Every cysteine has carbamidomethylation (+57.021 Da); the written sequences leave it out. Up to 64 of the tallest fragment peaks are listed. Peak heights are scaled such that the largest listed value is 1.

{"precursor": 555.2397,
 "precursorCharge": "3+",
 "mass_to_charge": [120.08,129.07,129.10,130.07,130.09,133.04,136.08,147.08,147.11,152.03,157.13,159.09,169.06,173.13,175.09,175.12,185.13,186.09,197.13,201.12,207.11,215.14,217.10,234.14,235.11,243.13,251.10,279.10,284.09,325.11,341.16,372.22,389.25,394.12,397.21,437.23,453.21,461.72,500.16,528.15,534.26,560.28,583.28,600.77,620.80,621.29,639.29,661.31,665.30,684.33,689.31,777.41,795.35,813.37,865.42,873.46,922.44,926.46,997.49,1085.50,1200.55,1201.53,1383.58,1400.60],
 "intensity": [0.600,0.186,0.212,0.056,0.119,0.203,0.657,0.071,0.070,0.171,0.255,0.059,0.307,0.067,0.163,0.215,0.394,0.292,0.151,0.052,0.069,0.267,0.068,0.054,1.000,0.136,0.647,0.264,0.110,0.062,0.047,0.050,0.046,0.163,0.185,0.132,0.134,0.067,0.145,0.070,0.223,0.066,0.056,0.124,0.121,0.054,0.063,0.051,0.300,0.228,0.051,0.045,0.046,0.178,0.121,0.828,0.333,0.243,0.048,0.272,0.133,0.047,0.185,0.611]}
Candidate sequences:
- GQDYDYGSIMHYSK 99%
Precursor mass error: -0.7 ppm
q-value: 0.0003
Residues whose order the peaks leave open: G1-Q2, D3-Y4, S8-I9
Peak assignments: {"147.11": "y1", "234.14": "y2", "397.21": "y3", "534.26": "y4", "665.30": "y5", "865.42": "y7", "922.44": "y8", "461.72": "y8^2", "1085.50": "y9", "1200.55": "y10", "600.77": "y10^2", "186.09": "b2", "129.10": "y1-H2O", "130.09": "y1-NH3", "453.21": "y8-NH3^2", "169.06": "b2-NH3", "284.09": "b3-NH3", "394.12": "int(DYD)", "136.08": "Imm-Y"}

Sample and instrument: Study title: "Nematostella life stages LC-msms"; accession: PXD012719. The analysed material came from Nematostella vectensis. Digest: trypsin. The instrument was Q Exactive. Processing: isotope clusters collapsed and converted to charge 1; other peaks left as measured.